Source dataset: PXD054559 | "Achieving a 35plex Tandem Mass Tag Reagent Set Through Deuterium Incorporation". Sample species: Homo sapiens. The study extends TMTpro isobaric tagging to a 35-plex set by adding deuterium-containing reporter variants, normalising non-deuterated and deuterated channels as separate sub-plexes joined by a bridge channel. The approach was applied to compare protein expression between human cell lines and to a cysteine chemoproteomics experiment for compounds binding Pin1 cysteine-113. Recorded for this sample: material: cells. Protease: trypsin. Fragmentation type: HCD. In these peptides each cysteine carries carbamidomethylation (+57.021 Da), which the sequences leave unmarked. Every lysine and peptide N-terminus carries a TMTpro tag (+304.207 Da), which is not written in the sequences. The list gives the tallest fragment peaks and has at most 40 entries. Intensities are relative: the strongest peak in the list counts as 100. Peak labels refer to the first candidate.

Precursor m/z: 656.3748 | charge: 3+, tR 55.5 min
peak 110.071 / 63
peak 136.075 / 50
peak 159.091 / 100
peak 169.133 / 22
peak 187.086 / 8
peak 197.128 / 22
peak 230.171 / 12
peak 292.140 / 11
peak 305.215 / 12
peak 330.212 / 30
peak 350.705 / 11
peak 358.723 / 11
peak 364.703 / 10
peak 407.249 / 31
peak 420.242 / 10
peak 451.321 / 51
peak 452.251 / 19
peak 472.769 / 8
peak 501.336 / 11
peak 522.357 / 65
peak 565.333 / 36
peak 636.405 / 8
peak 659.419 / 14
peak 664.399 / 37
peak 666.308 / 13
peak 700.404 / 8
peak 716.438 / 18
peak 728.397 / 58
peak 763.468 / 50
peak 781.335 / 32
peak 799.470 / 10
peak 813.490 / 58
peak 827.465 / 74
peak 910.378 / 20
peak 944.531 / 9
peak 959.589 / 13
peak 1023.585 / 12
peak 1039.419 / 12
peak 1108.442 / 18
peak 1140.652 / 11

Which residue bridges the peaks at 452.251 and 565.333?
That is a gap of 113.082, so it matches leucine or isoleucine (L/I) (residue mass 113.084).

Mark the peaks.
imm(H) 110.071, imm(Y) 136.075, int. VP-CO 169.133, int. VP 197.128, int. PGH 292.140, intact tag 305.215, y3++ 330.212, y4++ 358.723, y5++ 407.249, y1 451.321, b1 452.251, y6++ 472.769, b2-CH4SO 501.336, y2 522.357, b2 565.333, y3 659.419, b3-CH4SO 664.399, a3 700.404, y4 716.438, b3 728.397, b4-CH4SO 763.468, a4 799.470, y5 813.490, b4 827.465, y6 944.531, b6-CH4SO 959.589, b6 1023.585, y8 1140.652

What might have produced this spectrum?
M[Oxidation]LYVPVMPGHAK
Confidence in the match: 99%

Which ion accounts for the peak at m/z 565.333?
m/z 565.333 = b2; the first 2 residues (ML), charge 1+.

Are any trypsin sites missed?
It has none.